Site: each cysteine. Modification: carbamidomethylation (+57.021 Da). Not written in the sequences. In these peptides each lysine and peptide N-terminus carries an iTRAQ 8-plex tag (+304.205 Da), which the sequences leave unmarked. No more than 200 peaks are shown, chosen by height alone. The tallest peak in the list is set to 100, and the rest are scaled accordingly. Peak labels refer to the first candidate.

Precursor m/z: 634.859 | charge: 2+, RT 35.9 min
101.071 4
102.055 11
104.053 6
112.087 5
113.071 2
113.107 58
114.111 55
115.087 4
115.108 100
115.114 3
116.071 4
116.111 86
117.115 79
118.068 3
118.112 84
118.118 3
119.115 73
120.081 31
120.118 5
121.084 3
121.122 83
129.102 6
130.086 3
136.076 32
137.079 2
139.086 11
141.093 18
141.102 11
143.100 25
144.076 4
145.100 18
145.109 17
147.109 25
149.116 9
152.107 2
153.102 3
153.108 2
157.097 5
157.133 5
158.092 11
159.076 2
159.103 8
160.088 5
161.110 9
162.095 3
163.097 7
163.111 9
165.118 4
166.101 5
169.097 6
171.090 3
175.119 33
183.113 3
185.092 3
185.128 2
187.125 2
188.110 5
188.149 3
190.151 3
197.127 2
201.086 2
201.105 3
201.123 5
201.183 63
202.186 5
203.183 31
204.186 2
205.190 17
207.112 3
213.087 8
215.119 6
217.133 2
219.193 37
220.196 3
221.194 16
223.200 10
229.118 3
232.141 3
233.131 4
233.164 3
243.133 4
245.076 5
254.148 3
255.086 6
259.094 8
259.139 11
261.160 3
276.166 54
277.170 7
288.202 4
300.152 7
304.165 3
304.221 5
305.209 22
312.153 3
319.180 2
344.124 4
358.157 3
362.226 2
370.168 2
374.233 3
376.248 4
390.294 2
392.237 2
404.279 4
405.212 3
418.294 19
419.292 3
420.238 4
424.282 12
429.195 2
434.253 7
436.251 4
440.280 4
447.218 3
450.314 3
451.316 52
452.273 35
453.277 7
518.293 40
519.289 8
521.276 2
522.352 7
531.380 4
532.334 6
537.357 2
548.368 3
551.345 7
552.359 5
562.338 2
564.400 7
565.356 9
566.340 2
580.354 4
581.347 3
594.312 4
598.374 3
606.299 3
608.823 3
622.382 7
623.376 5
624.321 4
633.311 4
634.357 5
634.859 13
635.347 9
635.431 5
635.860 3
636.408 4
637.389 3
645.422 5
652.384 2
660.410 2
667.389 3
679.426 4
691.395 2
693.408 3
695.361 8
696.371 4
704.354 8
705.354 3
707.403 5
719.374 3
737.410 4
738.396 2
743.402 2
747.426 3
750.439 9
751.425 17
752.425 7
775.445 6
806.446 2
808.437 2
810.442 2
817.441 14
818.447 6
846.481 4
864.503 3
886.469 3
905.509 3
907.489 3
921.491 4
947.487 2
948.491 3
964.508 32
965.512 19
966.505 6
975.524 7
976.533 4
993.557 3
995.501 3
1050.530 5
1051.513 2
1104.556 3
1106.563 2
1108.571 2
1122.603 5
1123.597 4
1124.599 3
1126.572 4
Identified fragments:
ion	m/z
imm. E	102.055
imm. R-NH3	112.087
tag reporter	113.107
tag reporter	114.111
tag reporter	115.108
tag reporter	115.114
tag reporter	116.111
tag reporter	117.115
tag reporter	118.112
tag reporter	118.118
tag reporter	119.115
tag reporter	120.118
tag reporter	121.122
y1-NH3	158.092
y1	175.119
y2-NH3	259.139
y2	276.166
y2 iso1	277.170
y3	405.212
a1	424.282
ADLE internal	429.195
b1	452.273
b1 iso1	453.277
y4	518.293
b2	565.356
precursor(2+)	634.859
y6	704.354
y6 iso1	705.354
b4	751.425
b4 iso1	752.425
y7	817.441
y7 iso1	818.447
b5	864.503
b6	993.557
Suggested sequence: FLADLETR - 99%
Formula: C50[13C]7H93N14[15N]O17
Calculated monoisotopic mass: 1267.7079 Da
Organism: Microcystis aeruginosa
Measured neutral mass: 1267.703 Da

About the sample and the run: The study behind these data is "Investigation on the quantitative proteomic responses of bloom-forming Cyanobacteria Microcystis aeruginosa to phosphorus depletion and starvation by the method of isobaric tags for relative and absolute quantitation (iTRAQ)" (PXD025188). The sample was taken from Microcystis aeruginosa. Sample conditions: strain: FACHB-905; material: cells; medium: BG-11 with varied phosphorus; time: 7 days; mixed conditions: phosphorus 5.4 mg/L (2 replicates), 0.054 mg/L (3 replicates), 0 mg/L (3 replicates); fraction: SCX fraction 5. Proteolysis: trypsin. Instrument: Q Exactive HF; fragmentation: HCD.